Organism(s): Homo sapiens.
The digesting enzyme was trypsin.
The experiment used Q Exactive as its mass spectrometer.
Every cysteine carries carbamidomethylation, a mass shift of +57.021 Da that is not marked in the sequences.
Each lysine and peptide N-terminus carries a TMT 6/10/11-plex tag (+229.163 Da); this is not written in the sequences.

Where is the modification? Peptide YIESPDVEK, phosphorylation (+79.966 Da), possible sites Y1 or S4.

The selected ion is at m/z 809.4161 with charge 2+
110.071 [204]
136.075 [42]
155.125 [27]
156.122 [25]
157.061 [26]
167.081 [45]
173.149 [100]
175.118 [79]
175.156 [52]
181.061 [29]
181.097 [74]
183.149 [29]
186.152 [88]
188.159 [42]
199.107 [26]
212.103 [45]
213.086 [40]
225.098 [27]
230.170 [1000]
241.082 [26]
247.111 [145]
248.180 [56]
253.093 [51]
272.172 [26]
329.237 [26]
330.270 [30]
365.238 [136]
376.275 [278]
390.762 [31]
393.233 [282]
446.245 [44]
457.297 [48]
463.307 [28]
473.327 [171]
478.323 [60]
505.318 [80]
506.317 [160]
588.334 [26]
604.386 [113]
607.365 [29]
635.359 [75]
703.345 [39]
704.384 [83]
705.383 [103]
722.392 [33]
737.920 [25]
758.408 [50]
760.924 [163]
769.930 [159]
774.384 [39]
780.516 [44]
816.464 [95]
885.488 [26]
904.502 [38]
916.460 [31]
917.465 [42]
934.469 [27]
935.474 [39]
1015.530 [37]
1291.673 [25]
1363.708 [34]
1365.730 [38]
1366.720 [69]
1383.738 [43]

The ions b1+ at 393.233, b2+ at 506.317 and b3+ at 635.359 fit S4 and not Y1. Site assignment: S4 (YIES[Phospho]PDVEK).

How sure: almost certain, 99%
Peak assignments:
136.08: imm(Y)
230.17: tag ion
365.24: a1+
376.28: y1+
393.23: b1+
478.32: a2+
505.32: y2+
506.32: b2+
604.39: y3+
607.37: a3+
635.36: b3+
704.38: b4-H3PO4+
816.46: y5+
885.49: y6-H3PO4+
916.46: b6-H3PO4+
1015.53: b7-H3PO4+